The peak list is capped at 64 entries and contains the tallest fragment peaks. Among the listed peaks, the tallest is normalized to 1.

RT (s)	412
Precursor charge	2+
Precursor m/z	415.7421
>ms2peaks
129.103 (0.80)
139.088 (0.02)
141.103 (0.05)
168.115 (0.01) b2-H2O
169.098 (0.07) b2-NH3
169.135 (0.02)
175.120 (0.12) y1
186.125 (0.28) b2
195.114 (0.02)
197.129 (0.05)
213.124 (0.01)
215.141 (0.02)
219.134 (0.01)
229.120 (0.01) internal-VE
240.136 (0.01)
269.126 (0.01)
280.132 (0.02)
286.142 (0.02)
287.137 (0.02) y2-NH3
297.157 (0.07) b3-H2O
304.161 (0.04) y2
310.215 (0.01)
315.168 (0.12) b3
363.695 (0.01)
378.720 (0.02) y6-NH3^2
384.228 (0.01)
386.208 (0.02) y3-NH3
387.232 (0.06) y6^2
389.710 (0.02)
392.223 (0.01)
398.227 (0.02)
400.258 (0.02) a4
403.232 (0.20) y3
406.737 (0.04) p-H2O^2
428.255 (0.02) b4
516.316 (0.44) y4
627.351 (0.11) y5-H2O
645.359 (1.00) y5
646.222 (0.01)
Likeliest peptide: GKEIVER [99%]
Chemical formula: C35H63N11O12; Calculated monoisotopic mass: 829.4658 Da; Error: +4.7 ppm; Cleavages seen: 6 of 6; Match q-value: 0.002; Measured neutral mass: 829.470 Da; Peptide ends: one end was not made by the enzyme

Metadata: The sample was obtained from Desulfofundulus sp. TPOSR. Experimental condition: strain: TPOSR (DSM 110707); genome: GCF_011393055.1; material: cells; time: mid-exponential phase. Digestion was done with trypsin. Fragmentation was carried out by HCD, with Orbitrap Exploris 480 as the instrument.